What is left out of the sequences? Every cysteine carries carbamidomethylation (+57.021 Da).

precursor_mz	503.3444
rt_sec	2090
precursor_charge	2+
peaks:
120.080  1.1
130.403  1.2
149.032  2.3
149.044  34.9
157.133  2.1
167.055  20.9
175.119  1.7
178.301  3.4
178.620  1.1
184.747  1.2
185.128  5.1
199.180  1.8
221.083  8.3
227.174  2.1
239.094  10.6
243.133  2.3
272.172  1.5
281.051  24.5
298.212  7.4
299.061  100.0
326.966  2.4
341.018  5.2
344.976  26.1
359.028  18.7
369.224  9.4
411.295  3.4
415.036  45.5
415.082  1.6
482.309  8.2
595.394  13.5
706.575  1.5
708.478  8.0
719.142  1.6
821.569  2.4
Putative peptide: ALLLLLPPR
Reliability: firm
Mods: none
Elemental formula: C49H88N12O10
Precursor mass error: -0.4 ppm
Backbone bonds with an ion: 7 of 8
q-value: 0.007
Order not fixed by the main ion series: A1-L2
Matched peaks:
- a2, 157.133
- y1, 175.119
- b2, 185.128
- y2, 272.172
- b3, 298.212
- y3, 369.224
- b4, 411.295
- y4, 482.309
- y5, 595.394
- y6, 708.478
- y7, 821.569

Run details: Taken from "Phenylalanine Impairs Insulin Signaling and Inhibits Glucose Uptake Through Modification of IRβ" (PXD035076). Taxon: Homo sapiens. The sample: strain: HepG2; material: cells; genotype: ectopic expression of FLAG-tagged insulin receptor; extract: anti-FLAG immunoprecipitate of insulin receptor, on-bead trypsin digest. Digestion: trypsin. The instrument was Orbitrap Fusion Lumos, and the fragmentation method was HCD.